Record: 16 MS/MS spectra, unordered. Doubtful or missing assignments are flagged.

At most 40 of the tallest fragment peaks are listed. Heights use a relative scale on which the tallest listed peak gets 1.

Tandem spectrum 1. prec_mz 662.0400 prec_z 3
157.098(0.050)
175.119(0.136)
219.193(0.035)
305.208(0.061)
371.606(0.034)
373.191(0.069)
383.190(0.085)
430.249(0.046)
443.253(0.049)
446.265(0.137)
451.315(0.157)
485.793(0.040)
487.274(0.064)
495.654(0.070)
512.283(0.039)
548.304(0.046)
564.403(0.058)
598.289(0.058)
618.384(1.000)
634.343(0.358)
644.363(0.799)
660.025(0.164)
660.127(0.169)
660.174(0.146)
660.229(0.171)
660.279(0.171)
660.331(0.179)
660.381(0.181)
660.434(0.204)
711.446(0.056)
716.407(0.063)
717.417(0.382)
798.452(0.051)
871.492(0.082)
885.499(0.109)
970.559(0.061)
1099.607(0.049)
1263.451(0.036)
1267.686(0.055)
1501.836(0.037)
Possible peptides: no reliable match

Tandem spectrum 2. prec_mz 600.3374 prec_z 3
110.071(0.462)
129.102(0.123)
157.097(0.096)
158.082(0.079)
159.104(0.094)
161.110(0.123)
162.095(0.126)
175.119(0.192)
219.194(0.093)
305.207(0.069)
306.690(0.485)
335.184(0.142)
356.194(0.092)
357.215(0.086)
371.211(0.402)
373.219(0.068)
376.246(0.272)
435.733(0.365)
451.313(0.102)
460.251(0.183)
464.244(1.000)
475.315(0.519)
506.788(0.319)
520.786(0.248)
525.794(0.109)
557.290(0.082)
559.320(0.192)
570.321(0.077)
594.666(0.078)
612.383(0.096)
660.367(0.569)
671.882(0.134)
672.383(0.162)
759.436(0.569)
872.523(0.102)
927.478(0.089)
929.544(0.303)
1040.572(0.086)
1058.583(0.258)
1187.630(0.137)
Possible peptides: unassigned

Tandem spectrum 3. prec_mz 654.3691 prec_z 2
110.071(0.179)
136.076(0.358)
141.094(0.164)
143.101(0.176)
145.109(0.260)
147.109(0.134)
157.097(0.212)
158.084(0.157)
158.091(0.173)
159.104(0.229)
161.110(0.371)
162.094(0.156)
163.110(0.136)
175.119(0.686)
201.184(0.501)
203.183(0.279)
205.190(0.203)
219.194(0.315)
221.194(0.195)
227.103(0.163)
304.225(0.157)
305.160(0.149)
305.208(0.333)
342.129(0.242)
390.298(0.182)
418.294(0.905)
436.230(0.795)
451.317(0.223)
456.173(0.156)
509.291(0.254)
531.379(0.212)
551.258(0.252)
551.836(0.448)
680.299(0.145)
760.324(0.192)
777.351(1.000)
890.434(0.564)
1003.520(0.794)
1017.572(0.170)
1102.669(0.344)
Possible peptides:
1. [+304.2054]-IIPEDNFR (95%)
Fragment matches:
777.35 y6
418.29 b1
436.23 y3
175.12 y1
890.43 y7
551.26 y4
342.13 internal PED
531.38 b2
760.32 y6-NH3
390.30 a1
158.09 y1-NH3
227.10 internal PE
456.17 internal PEDN
305.16 y2-NH3
680.30 y5

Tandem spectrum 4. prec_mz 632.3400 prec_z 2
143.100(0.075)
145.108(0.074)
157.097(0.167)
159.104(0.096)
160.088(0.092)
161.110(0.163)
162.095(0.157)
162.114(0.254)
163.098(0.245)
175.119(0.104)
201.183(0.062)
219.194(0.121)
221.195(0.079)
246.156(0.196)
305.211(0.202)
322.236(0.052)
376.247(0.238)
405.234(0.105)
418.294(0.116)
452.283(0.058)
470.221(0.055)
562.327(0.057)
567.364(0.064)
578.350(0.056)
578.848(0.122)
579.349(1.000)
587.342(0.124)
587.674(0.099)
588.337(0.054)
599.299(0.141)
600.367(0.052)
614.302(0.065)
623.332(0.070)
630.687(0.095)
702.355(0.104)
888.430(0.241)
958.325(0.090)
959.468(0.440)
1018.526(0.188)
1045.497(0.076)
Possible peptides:
1. [+304.2054]-AWAQQEAR (25%)
2. something else (75%)
Fragment matches:
888.43 y7
376.25 b1
305.21 cleaved tag
246.16 y2
1018.53 b6
175.12 y1
702.36 y6
623.33 p-H2O^2+
562.33 b2

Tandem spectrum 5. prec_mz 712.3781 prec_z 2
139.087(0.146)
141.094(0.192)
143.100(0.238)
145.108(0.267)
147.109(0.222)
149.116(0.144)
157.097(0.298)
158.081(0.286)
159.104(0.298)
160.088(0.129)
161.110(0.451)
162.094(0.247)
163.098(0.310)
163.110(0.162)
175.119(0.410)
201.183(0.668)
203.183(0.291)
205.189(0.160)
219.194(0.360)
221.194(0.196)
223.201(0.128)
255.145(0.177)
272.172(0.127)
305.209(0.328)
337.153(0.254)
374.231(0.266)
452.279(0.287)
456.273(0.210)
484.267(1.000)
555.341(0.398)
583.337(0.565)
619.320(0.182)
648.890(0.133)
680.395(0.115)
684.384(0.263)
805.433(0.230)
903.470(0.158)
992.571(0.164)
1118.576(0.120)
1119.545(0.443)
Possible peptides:
1. [+304.2054]-SEGLRSSMPR (55%)
2. something else (45%)
Fragment matches:
175.12 y1
255.15 y2-NH3
903.47 y8
272.17 y2

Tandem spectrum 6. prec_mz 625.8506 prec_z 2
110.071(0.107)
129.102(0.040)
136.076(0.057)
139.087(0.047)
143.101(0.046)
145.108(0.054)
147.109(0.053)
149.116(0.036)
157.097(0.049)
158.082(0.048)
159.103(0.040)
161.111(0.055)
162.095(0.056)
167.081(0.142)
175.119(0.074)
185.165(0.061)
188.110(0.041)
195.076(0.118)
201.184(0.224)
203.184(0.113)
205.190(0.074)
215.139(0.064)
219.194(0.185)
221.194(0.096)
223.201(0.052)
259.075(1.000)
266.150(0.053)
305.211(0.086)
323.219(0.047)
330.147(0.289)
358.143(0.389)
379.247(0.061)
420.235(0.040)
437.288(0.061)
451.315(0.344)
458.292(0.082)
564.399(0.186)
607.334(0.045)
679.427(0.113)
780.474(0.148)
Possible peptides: unknown

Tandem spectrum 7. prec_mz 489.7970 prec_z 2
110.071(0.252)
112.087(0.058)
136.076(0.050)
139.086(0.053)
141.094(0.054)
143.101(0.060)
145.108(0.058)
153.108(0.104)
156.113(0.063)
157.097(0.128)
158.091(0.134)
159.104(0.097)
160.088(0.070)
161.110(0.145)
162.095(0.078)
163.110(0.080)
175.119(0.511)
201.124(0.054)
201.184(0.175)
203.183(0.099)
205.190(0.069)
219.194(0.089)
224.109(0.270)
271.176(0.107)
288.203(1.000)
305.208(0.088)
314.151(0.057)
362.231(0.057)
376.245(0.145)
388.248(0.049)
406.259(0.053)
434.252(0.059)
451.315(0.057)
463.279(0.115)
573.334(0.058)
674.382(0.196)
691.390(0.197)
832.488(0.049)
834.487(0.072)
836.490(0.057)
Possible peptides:
1. [+304.2054]-TGAGGRR (35%)
2. something else (65%)
Fragment matches:
175.12 y1
158.09 y1-NH3
463.28 b2
112.09 imm R-NH3
573.33 b4-H2O
406.26 b1
388.25 y3

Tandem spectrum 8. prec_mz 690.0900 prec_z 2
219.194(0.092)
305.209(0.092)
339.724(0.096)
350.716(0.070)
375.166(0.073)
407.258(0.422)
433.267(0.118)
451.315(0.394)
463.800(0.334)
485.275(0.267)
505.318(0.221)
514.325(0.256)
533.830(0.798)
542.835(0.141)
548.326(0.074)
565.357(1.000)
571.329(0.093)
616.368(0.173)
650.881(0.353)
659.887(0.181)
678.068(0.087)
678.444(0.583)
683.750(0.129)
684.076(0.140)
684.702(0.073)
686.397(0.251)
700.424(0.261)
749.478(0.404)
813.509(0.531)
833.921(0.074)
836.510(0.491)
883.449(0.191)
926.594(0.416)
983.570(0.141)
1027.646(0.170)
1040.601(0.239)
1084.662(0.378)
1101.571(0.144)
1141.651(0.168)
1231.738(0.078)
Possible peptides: no confident match

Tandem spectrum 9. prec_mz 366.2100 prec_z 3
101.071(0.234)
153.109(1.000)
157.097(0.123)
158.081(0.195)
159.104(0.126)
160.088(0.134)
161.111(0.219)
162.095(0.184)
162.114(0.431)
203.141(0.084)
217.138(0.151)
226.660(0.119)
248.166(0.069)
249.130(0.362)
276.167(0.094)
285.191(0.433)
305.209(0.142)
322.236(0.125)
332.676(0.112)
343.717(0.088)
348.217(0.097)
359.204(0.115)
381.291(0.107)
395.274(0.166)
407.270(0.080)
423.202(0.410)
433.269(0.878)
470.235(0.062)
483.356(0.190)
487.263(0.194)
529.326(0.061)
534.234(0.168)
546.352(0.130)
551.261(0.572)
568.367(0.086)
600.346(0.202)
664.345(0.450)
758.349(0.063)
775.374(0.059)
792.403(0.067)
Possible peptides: no peptide assigned

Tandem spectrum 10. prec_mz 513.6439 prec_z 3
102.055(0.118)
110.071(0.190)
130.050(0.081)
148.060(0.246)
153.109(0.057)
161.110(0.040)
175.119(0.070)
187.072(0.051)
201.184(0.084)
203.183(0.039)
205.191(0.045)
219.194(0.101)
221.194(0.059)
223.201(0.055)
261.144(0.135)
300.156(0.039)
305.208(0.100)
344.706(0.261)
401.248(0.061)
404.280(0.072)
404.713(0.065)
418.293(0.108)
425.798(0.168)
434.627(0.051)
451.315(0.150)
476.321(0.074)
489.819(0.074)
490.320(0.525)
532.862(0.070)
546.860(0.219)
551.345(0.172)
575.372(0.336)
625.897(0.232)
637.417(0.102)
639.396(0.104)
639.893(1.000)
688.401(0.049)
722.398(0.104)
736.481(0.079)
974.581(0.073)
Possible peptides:
1. [+304.2054]-LK[+304.2054]ELGEIE (98%)
Fragment matches:
639.89 b6^2+
490.32 b3^2+
575.37 b5^2+
148.06 y1
546.86 b4^2+
425.80 b2^2+
261.14 y2
102.06 imm E
418.29 b1
305.21 cleaved tag
130.05 y1-H2O
187.07 internal GE
300.16 internal ELG

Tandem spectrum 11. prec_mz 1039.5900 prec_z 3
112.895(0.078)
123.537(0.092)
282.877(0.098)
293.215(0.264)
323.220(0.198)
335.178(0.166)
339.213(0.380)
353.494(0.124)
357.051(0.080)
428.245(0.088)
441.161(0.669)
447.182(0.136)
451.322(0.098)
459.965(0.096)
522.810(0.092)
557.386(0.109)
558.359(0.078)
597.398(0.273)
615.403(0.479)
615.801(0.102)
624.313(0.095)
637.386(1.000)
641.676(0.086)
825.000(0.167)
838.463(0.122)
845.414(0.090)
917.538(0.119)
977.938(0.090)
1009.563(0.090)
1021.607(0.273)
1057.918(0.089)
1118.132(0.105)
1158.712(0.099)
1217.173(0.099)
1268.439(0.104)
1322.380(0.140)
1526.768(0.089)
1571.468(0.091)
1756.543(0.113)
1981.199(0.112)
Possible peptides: no reliable match

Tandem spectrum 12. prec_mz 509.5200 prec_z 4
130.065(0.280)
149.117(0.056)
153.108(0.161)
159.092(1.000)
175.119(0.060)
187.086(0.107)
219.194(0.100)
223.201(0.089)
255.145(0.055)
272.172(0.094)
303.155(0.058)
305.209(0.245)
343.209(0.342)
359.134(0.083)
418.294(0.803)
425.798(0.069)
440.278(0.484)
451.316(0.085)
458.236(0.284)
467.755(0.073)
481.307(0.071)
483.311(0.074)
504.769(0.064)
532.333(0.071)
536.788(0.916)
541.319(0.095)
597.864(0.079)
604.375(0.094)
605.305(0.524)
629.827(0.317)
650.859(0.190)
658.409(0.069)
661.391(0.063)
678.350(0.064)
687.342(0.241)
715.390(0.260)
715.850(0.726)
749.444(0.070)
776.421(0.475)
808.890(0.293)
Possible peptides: unassigned

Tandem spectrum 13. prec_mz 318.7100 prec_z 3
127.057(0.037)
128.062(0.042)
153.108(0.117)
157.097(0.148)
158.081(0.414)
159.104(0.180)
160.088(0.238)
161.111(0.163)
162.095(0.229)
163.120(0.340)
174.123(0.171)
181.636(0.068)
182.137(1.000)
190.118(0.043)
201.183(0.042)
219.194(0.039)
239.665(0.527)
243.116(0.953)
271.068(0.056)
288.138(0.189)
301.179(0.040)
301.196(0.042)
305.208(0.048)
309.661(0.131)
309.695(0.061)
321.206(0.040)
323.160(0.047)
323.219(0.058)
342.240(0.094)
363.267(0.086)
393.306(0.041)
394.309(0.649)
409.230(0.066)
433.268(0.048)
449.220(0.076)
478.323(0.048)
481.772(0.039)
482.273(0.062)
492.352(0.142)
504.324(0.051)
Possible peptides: unassigned

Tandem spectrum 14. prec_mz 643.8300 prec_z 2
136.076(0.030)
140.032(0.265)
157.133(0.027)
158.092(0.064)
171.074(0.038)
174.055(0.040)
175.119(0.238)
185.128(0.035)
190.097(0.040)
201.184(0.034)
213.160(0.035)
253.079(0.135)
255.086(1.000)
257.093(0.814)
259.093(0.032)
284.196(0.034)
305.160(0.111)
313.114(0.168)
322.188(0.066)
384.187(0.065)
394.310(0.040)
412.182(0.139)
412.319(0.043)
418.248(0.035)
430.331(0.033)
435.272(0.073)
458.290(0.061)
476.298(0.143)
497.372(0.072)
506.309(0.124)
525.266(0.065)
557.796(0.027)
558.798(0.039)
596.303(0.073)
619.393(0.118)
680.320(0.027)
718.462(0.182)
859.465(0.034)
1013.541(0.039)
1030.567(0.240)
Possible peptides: no confident match

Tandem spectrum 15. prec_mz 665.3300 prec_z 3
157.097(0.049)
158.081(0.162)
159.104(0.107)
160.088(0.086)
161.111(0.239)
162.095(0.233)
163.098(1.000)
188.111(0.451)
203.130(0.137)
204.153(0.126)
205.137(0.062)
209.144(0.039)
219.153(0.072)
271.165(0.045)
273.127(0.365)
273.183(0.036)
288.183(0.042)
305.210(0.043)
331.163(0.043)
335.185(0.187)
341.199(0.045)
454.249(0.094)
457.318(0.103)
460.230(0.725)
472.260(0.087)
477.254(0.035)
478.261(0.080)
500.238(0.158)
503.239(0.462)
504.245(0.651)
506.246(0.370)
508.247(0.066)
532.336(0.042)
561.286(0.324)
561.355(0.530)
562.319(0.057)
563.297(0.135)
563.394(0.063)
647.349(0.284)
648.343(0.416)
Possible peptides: unassigned

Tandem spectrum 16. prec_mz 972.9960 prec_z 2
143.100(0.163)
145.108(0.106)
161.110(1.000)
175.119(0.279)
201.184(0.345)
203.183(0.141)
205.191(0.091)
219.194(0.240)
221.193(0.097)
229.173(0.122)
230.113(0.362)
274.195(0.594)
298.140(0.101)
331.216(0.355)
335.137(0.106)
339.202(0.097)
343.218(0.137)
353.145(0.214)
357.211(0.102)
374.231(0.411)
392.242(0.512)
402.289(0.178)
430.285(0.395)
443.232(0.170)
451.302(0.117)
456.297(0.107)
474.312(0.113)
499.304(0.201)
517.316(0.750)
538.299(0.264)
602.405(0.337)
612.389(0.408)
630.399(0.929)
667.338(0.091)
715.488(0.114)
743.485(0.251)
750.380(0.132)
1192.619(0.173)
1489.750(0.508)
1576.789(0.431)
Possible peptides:
1. [+304.2054]-SPAESLLEM[+15.9949]ESYLR (75%)
2. something else (25%)
Fragment matches:
392.24 b1
1489.75 y13-CH4SO
175.12 y1
538.30 y4
1192.62 y10-CH4SO
750.38 y6-CH4SO
667.34 y5

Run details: The sample was taken from Phaeodactylum tricornutum. Digestion of the proteins employed trypsin. For these measurements the instrument was LTQ Orbitrap Velos.